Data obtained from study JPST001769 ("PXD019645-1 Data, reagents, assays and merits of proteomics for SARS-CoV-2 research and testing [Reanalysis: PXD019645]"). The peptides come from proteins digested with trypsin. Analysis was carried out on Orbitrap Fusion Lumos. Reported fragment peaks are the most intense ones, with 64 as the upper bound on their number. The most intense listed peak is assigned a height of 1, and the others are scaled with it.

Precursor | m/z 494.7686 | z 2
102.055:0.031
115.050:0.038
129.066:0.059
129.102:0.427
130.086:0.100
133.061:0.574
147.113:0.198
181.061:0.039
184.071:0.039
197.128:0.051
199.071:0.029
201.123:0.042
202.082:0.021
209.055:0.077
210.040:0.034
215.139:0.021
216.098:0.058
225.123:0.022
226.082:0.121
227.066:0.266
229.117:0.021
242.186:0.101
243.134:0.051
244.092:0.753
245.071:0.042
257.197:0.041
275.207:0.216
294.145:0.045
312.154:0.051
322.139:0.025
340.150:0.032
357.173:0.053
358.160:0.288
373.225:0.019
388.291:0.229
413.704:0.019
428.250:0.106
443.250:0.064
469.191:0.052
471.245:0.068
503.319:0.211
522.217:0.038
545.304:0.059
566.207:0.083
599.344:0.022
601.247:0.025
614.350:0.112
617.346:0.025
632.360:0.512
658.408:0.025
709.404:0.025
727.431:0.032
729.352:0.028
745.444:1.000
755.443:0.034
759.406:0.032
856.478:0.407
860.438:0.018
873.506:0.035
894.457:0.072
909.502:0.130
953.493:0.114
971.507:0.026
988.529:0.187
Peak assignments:
  745.444 y6
  244.092 b2
  632.360 y5
  129.102 y1-H2O
  856.478 y7-NH3
  358.160 internal-LED
  227.066 b2-NH3
  388.291 y3
  275.207 y2
  503.319 y4
  147.113 y1
  988.529 precursor
  226.082 b2-H2O
  614.350 y5-H2O
  428.250 y7-H2O^2+
  242.186 internal-LK
  130.086 y1-NH3
  471.245 internal-LEDL
  216.098 a2
  357.173 b3
  469.191 b4-NH3
  243.134 internal-LE
  201.123 internal-DL-CO
  257.197 y2-H2O
  873.506 y7
  340.150 b3-NH3
  727.431 y6-H2O
  102.055 imm(E)
  601.247 b5
  225.123 internal-LE-H2O
  229.117 internal-DL
  215.139 internal-LE-CO
  373.225 y6^2+
Best candidate: DQLEDLKK - 99%
Mass error: -1.0 ppm | Cleavages seen: 7 of 7 | Observed mass: 987.523 Da